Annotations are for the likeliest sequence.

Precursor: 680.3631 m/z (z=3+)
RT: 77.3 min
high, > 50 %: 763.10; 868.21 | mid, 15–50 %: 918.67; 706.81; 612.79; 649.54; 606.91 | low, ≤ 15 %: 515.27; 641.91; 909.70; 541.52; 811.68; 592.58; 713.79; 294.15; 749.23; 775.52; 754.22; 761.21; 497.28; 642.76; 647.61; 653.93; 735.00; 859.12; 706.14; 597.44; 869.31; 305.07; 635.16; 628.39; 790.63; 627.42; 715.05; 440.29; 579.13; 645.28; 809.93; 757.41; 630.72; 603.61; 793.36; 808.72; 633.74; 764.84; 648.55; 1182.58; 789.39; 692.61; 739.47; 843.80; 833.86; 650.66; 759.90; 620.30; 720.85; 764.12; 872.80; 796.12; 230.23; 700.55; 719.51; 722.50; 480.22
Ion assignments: 763.10 = b(13)^2 | 868.21 = b(15)^2 | 918.67 = b(16)^2 | 706.81 = b(12)^2 | 612.79 = b(16)^3 | 649.54 = b(17)-H2O^3 | 606.91 = y(11)^2 | 515.27 = y(5) | 641.91 = b(11)^2 | 909.70 = b(16)-H2O^2 | 811.68 = b(14)^2 | 592.58 = b(10)^2 | 497.28 = y(5)-H2O | 305.07 = y(3) | 628.39 = y(6) | 757.41 = y(7)
Suggested sequence: DVQKQEVREAVELPLTQG [99%]
Mods: none; Molecular formula: C87H147N25O31; Share of listed intensity explained: 71%; Bonds covered: 8 of 17; Measured neutral mass: 2038.067 Da

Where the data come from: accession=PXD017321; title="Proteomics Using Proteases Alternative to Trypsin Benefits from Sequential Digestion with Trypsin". Organism(s): Schizosaccharomyces pombe OY26. Cells lysed in RIPA with protease inhibitors, short in-gel run on 4-12% Bis-Tris gel, reduction/alkylation, in-gel digestion (AspN or GluC, 16 h), C18 StageTip desalting; nanoLC C18 110 min gradient, Orbitrap Elite, top-20 CID in ion trap. Sample conditions: strain: oy26; material: whole cell lysate; extract: in-gel digest with AspN. Digestion was done with Asp-N. Acquired on LTQ Orbitrap Elite with CID. Fragment masses are of low resolution, good to about 0.5 m/z.